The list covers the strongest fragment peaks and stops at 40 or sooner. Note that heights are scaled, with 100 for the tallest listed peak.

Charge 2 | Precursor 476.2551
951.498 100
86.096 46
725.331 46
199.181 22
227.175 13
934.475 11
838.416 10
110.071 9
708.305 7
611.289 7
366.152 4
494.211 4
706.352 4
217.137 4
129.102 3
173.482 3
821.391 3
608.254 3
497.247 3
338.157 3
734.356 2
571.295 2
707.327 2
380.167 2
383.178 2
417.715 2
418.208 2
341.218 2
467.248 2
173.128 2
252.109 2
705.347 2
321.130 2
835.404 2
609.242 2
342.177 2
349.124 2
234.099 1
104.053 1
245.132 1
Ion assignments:
immonium L/I: 86.096
immonium H: 110.071
a2: 199.181
b2: 227.175
int(GGH): 252.109
b3: 341.218
y3-H2O: 342.177
int(NGGH): 366.152
int(HQN): 380.167
b8^2: 417.715
precursor-H2O^2: 467.248
y4: 497.247
y6: 611.289
y7-NH3: 708.305
y7: 725.331
y8-NH3: 821.391
y8: 838.416
precursor: 951.498
Call: ILNGGHQNV - 0.99
Chemical formula: C40H66N14O13
Calculated mass: 950.4934 Da
Cleavages seen: 5 of 8
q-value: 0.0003
Observed mass: 950.496 Da

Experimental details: Taxon: Homo sapiens. Experimental condition: run type: fraction series; strain: SK-N-MC expressing HLA-A*02:01; material: cells; health: Ewing sarcoma; treatment: untreated; extract: HLA class I peptides (bb7.2 immunoprecipitation); fraction: 10. Prep note: protease digestion skipped. Analysis was carried out on Orbitrap Fusion.